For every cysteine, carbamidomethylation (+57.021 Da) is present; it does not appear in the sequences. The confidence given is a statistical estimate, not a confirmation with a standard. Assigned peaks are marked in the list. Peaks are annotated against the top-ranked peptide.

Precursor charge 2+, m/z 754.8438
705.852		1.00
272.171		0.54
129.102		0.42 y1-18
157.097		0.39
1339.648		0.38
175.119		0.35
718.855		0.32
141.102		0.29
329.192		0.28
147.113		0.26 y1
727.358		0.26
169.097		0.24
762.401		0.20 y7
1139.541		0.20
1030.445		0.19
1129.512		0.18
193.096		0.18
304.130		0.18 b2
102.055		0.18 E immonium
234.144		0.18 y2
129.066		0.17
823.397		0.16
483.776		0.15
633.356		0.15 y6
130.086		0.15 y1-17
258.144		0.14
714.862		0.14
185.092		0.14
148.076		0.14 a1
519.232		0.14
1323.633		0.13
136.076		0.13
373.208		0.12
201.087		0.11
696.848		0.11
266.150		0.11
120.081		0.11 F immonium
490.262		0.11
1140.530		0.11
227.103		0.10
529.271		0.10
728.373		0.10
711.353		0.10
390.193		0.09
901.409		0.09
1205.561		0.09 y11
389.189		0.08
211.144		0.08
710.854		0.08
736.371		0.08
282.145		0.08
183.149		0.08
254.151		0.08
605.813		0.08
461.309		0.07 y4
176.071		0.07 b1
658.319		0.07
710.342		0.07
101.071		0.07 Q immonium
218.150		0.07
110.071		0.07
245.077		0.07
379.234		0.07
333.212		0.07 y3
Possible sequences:
1. (+27.99)-FQDDNVEGDKVSK (highly likely, 90%)
Theoretical neutral mass: 1507.6791 Da; Precursor mass error: -4.0 ppm; Explained intensity: 22%; Cleavages seen: 8 of 12; Observed mass: 1507.673 Da; Order not shown by the fragments: D3-V6, G8-D9

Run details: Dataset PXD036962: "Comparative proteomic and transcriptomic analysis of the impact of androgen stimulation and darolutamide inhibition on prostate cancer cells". The sample was obtained from Homo sapiens. The sample: strain: VCaP; material: prostate cancer cell line. enzyme=trypsin. The spectra come from Q Exactive Plus, and fragmentation was by HCD.